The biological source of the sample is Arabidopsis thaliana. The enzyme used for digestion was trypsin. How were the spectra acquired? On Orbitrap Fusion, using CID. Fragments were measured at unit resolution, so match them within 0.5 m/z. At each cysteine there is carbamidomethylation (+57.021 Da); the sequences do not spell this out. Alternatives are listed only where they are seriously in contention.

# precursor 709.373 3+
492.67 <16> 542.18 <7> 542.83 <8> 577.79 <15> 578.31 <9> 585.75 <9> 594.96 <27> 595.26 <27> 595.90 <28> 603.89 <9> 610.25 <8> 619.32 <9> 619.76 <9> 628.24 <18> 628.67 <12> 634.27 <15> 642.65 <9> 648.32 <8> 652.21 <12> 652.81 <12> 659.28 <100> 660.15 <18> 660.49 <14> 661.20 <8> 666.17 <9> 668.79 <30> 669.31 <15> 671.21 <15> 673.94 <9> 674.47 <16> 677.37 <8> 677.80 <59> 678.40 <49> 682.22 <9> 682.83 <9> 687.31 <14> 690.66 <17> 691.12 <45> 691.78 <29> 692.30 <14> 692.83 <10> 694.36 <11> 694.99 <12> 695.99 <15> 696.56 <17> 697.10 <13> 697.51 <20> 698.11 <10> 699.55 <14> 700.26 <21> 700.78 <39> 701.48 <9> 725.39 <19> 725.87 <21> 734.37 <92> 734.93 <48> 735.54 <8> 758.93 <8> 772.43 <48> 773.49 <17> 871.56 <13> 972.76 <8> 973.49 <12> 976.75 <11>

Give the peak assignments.
542.18 -> b10(2+), 577.79 -> b11(2+), 659.28 -> y5, 660.15 -> y5+i, 677.80 -> b13(2+), 734.37 -> b14(2+), 772.43 -> y6, 773.49 -> y6+i, 871.56 -> y7, 972.76 -> y8, 976.75 -> b18(2+)

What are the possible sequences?
GKDRVTPDDVATVIPNCLR
Certainty: confident, 99%
Alternative assignments: none close

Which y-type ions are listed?
y5, y6, y7 and y8.

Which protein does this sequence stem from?
Magnesium-chelatase subunit ChlI-1, chloroplastic (CHLI1, P16127), residues 380 to 398; the same sequence is also encoded elsewhere (other genes: 1).

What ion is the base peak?
m/z 659.28 is assigned as y5, that is, the last 5 residues (PNCLR), charge 1+.

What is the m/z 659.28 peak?
At m/z 659.28 the ion is y5, which denotes the last 5 residues (PNCLR), charge 1+.